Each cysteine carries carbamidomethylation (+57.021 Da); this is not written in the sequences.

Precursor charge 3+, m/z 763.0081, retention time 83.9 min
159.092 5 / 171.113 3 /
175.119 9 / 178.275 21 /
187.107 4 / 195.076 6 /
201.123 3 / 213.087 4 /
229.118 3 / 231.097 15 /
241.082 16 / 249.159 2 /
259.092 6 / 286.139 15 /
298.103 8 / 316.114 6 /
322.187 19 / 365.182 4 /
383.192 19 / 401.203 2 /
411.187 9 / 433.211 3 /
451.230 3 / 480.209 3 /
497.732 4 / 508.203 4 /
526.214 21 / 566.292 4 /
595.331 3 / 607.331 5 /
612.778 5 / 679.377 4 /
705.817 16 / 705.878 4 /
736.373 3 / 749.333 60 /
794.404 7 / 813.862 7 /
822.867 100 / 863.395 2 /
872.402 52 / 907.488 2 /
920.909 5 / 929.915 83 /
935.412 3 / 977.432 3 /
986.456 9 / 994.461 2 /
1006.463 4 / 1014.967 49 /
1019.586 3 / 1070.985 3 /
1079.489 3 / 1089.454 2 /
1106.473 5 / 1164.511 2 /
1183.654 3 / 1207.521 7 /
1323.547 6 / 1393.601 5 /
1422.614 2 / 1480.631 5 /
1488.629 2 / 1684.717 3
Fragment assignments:
ion	m/z
y1	175.12
y2	322.19
y3	451.23
y4	607.33
y5	736.37
y6++	433.21
y7	994.46
y7++	497.73
y9++	612.78
y10++	705.82
y11++	749.33
y12++	822.87
y13++	872.40
y14++	929.92
y15++	986.46
y16++	1014.97
y17++	1079.49
b2	259.09
b3	316.11
b10	1164.51
b12	1422.61
y7-NH3	977.43
y8-NH3	1106.47
y9-NH3	1207.52
y10-NH3	1393.60
y11-NH3	1480.63
y12-H2O++	813.86
y13-H2O++	863.40
y14-H2O++	920.91
y16-NH3++	1006.46
y17-NH3++	1070.99
b2-H2O	241.08
b3-H2O	298.10
b4-H2O	411.19
b5-H2O	526.21
a2	231.10
internal GL	171.11
internal LD-CO	201.12
internal LD	229.12
internal GLD	286.14
imm(W)	159.09
Leading candidate: EEGLDVFSWTEEEEREFR (prob. 0.99)
Modified residues: none
Elemental formula: C100H143N25O37
Share of listed intensity explained: 84%
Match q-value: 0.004
Source protein: DNA replication licensing factor MCM2 (MCM2, P29469)
Protein's organism: Saccharomyces cerevisiae
Specificity: one end was not made by the enzyme
Order taken from the database: none

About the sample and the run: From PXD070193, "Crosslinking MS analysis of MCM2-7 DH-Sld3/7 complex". The analysed material came from Saccharomyces cerevisiae. Proteins were proteolysed with trypsin. MS instrument: Orbitrap Fusion Lumos.